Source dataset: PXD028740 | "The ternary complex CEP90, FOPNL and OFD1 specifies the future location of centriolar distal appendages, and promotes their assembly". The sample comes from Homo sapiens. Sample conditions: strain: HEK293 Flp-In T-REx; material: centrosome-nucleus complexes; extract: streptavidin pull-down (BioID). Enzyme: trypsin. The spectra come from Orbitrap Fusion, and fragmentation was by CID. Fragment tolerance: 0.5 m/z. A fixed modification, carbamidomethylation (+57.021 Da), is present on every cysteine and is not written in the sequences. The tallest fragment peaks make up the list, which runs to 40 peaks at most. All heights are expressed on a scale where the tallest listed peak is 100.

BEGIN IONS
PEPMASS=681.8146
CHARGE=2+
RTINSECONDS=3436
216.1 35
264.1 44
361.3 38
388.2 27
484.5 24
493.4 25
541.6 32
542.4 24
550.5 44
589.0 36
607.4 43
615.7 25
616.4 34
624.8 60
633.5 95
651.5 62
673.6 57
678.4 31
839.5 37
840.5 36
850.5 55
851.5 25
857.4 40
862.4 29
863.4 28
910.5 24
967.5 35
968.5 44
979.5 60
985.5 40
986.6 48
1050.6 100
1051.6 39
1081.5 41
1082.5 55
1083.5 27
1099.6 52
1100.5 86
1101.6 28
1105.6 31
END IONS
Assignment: EEELKDIQNMN, probability 99%
Chemical formula: C55H91N15O23S; Calculated mass: 1361.6133 Da; Mass error: +1.0 ppm; Backbone bonds with an ion: 6 of 10; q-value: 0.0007; Protein match: Kinectin (KTN1, Q86UP2); Protein positions: 634-644; Organism: Homo sapiens; Observed mass: 1361.615 Da
Ion assignments: 264.1 [y2], 388.2 [b3], 493.4 [b8++], 550.5 [b9++], 615.7 [b10++], 839.5 [b7-H2O], 857.4 [b7], 862.4 [y7], 967.5 [b8-H2O], 985.5 [b8], 1081.5 [b9-H2O], 1099.6 [b9]